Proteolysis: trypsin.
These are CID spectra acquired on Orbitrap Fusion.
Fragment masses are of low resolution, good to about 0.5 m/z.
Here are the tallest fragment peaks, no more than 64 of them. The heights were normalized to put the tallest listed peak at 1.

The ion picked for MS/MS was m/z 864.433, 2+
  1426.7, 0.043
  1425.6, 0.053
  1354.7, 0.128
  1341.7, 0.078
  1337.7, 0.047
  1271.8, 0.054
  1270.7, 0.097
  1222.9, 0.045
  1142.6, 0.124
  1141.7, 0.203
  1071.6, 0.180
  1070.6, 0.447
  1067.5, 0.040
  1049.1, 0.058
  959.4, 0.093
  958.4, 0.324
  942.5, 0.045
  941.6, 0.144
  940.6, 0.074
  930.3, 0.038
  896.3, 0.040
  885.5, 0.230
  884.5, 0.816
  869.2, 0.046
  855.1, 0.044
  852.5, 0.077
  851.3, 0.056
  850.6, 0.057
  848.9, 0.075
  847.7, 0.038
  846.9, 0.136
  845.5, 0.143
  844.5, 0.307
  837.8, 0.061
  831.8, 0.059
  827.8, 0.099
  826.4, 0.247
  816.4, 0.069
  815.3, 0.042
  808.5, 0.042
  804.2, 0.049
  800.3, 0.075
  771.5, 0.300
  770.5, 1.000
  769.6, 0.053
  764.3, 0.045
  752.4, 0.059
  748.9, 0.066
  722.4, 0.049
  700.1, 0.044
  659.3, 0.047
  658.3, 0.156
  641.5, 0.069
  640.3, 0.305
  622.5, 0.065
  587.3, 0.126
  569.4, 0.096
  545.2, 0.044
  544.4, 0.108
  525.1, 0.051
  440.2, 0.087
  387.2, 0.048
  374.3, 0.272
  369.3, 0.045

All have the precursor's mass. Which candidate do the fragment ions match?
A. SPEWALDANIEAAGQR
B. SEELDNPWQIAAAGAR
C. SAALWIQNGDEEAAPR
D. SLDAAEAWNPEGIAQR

Result: D, SLDAAEAWNPEGIAQR.

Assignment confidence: 99%
Fragment assignments: {"374.3": "y3", "544.4": "y5", "770.5": "y7", "884.5": "y8", "1070.6": "y9", "1141.7": "y10", "1270.7": "y11", "1341.7": "y12", "387.2": "b4", "587.3": "b6", "658.3": "b7", "844.5": "b8", "958.4": "b9", "1354.7": "b13", "752.4": "y7-18", "369.3": "b4-18", "440.2": "b5-18", "569.4": "b6-18", "640.3": "b7-18", "826.4": "b8-18", "940.6": "b9-18", "941.6": "b9-17", "1337.7": "b13-17", "816.4": "a8", "545.2": "y5 13C", "659.3": "b7 13C", "771.5": "y7 13C", "845.5": "b8 13C", "885.5": "y8 13C", "942.5": "b9-17 13C", "959.4": "b9 13C", "1071.6": "y9 13C", "1142.6": "y10 13C", "1271.8": "y11 13C"}